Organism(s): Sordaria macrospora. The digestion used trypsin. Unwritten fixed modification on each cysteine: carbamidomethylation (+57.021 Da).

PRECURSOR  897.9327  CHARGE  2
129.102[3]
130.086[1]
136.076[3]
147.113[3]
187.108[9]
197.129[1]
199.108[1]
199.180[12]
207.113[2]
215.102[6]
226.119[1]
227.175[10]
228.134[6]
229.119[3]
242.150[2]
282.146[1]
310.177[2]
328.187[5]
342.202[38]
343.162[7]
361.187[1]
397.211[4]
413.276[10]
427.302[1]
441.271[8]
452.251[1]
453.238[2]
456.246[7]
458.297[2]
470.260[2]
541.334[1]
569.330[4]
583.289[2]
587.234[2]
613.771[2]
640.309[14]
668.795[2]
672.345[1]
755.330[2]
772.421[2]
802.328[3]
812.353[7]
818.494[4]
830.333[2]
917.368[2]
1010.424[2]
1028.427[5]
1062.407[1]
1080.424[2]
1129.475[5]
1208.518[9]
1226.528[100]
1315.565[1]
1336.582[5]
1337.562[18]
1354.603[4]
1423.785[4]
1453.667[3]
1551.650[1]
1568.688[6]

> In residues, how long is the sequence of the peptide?
A total of 16 residues.

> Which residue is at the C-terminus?
Lysine, symbol K.

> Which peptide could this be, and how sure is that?
ILDVQPTESGDGWSYK
Match probability: 0.99
Next best: n/a

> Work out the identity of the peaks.
129.102 is y_1-H2O | 130.086 is y_1-NH3 | 136.076 is immonium Y | 147.113 is y_1 | 187.108 is DV-CO internal | 199.108 is PT internal | 199.180 is a_2 | 215.102 is DV internal | 226.119 is QP internal | 227.175 is b_2 | 228.134 is VQ internal | 229.119 is LD internal | 310.177 is y_2 | 328.187 is LDV internal | 342.202 is b_3 | 343.162 is DVQ internal | 397.211 is y_3 | 413.276 is a_4 | 441.271 is b_4 | 456.246 is LDVQ internal | 541.334 is a_5 | 569.330 is b_5 | 583.289 is y_4 | 587.234 is PTESGD internal | 613.771 is y_11++ | 640.309 is y_5 | 668.795 is y_12-H2O++ | 755.330 is y_6 | 812.353 is y_7 | 1010.424 is y_9-H2O | 1028.427 is y_9 | 1129.475 is y_10 | 1208.518 is y_11-H2O | 1226.528 is y_11 | 1336.582 is y_12-H2O | 1337.562 is y_12-NH3 | 1354.603 is y_12 | 1453.667 is y_13 | 1551.650 is y_14-NH3 | 1568.688 is y_14